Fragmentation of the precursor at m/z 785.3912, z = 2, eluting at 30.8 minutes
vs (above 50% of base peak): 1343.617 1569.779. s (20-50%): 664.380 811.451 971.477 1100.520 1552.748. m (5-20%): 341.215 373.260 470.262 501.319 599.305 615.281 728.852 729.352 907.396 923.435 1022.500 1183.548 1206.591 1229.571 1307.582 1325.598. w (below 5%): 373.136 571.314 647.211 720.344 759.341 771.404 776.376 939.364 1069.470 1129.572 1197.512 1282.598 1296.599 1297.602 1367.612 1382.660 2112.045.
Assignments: 373.260 -> y3 +VVR, 501.319 -> y4 +Q, 664.380 -> y5 +Y, 811.451 -> y6 +F, 971.477 -> y7 +C[+57.0215], 1100.520 -> y8 +E, 1229.571 -> y9 +E, 615.281 -> y9^2, 1343.617 -> y10 +N, 728.852 -> y11^2 +L, 341.215 -> b3 +ILN, 470.262 -> b4 +E, 599.305 -> b5 +E, 759.341 -> b6 +C[+57.0215], 1069.470 -> b8 +FY, 1197.512 -> b9 +Q, 1296.599 -> b10 +V, 1325.598 -> y10-18, 720.344 -> y11-17^2, 571.314 -> a5, 776.376 -> parent-18^2, 1569.779 -> parent, 373.136 -> internal NEE, 1297.602 -> b10 13C
Call: ILNEEC[+57.0215]FYQVVR
Confidence: firm
Other possibilities: nothing close
Molecular formula: C70H108N18O21S | Matched intensity: 79% | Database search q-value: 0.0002 | From protein: Ras protein 1 (AM587_10017092, W2MSC6) | Protein positions: 154-165 | Observed mass: 1568.768 Da

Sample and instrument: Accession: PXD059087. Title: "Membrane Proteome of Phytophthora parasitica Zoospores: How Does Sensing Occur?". Species of origin: Phytophthora nicotianae. The sample: material: zoospore flagella membrane fraction; time: zoospore stage; medium: V8 liquid medium, then 2% water agar for 7 days, zoospores released in water; extract: membrane-enriched (Mem-PER), SDS-PAGE gel band in-gel tryptic digest. Digest: trypsin. Source instrument: timsTOF Pro.